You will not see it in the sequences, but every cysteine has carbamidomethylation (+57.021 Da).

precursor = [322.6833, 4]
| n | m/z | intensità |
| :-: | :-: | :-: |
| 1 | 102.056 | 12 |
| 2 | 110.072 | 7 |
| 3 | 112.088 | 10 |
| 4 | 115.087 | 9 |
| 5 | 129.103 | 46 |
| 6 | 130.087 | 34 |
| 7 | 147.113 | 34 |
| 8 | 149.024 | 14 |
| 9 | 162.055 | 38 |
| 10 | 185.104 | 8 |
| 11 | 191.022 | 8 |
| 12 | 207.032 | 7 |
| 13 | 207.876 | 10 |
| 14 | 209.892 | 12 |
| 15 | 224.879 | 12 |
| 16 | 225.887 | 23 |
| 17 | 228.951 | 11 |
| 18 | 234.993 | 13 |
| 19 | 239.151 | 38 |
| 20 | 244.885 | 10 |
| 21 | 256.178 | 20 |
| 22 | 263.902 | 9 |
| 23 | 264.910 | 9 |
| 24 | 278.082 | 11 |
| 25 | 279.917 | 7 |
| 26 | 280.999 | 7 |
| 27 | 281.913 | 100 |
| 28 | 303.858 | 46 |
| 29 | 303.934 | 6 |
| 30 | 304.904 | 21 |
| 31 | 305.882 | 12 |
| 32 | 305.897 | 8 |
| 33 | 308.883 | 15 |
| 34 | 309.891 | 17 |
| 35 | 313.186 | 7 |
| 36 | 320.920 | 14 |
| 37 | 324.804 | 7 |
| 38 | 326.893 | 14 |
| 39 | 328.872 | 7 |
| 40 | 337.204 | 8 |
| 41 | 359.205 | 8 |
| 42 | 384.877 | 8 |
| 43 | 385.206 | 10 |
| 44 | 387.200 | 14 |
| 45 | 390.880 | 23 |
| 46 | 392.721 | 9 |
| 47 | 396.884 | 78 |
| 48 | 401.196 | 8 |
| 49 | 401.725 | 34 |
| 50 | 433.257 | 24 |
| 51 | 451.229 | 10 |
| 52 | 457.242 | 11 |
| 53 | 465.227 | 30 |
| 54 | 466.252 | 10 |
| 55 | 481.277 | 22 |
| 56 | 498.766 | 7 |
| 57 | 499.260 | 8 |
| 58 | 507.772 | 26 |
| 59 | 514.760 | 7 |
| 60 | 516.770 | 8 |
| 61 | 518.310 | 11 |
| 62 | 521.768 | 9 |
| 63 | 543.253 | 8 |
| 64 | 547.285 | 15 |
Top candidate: VRTEEREQIK
Certainty: 0.85
Lower-ranked matches: VRTQ(+0.98)EREQIK 0.05
Different peptides fit this precursor.
PTMs: none
Molecular formula: C53H94N18O19
Precursor mass error: +7.6 ppm
Matched intensity: 35%
Cleavages seen: 7 of 9
Precursor neutral mass: 1286.704 Da
Marked peaks (first sequence): 147.113 is y1 | 337.204 is y5²⁺ | 401.725 is y6²⁺ | 466.252 is y7²⁺ | 516.770 is y8²⁺ | 396.884 is y9³⁺ | 256.178 is b2 | 514.760 is b8²⁺ | 129.103 is y1-H2O | 130.087 is y1-NH3 | 392.721 is y6-H2O²⁺ | 457.242 is y7-H2O²⁺ | 239.151 is b2-NH3 | 387.200 is int RTE | 543.253 is int EREQ | 102.056 is immonium E | 112.088 is immonium R-NH3

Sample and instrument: Organism: Homo sapiens. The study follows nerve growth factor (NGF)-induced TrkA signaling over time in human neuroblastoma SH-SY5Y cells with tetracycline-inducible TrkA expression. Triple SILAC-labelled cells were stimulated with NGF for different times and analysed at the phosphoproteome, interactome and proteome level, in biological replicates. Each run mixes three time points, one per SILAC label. Sample details: strain: SH-SY5Y; material: cells; genotype: tetracycline-inducible TrkA expression, induced; treatment: NGF, unstimulated control (SILAC mix); method: Q Exactive, triple SILAC labelling; extract: TrkA interactome pull-down; silac time points: 0, 5, 10 min. Protein cleavage by trypsin. Precursors were fragmented using HCD.